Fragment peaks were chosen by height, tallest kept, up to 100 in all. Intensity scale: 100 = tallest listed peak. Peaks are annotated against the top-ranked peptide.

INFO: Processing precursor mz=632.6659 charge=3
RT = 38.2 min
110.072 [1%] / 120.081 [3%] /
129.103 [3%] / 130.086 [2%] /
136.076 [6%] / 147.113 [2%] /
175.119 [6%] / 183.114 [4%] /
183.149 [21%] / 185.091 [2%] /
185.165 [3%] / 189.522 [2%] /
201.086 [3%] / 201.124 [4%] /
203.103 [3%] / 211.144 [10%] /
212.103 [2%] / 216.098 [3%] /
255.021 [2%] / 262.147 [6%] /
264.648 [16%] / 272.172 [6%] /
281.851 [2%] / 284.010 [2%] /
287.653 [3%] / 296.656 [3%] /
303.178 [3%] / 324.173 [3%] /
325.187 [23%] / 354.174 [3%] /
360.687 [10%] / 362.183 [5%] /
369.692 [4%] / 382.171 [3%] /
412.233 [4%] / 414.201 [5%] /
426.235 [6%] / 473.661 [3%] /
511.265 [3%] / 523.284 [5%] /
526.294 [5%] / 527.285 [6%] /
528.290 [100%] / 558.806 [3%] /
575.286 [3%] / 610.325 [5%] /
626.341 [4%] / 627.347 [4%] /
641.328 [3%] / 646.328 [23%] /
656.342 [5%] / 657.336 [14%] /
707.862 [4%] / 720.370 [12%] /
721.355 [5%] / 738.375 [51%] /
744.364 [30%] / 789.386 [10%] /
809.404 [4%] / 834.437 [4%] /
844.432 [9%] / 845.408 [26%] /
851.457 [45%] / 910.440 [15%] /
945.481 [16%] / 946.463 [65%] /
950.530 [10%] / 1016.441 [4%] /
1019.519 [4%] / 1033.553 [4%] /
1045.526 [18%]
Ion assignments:
- 175.119: y1
- 303.178: y2
- 528.290: y4
- 264.648: y4^2+
- 657.336: y5
- 744.364: y6
- 845.408: y7
- 946.463: y8
- 1045.526: y9
- 211.144: b2
- 325.187: b3
- 523.284: b5
- 610.325: b6
- 738.375: b7
- 851.457: b8
- 950.530: b9
- 511.265: y4-17
- 414.201: y7-18^2+
- 720.370: b7-18
- 721.355: b7-17
- 834.437: b8-17
- 1033.553: b10-18
- 183.149: a2
- 183.114: internal VT-18
- 185.091: internal TT-18
- 201.124: internal VT
- 203.103: internal TT
- 212.103: internal NP
- 216.098: internal SQ
- 354.174: internal PQQ
- 426.235: internal INPT
- 527.285: internal PTSQI
Proposed sequence: PINPTSQIVTTSQ[+0.9840]PQQR
Probability correct: 0.99
PTMs: deamidation on Q13
Molecular formula: C80H134N24O29
Monoisotopic mass: 1894.9749 Da
Matched intensity: 72%
Cleavages seen: 13 of 16
Source protein: Protein lin-54 homolog (LIN54, Q6MZP7)
Residues: 419-435
Order taken from the database: P1-I2, P4-T5, P14-Q15

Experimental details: The sample was sourced from Homo sapiens. Protein digestion was performed with trypsin. Fragmented using HCD.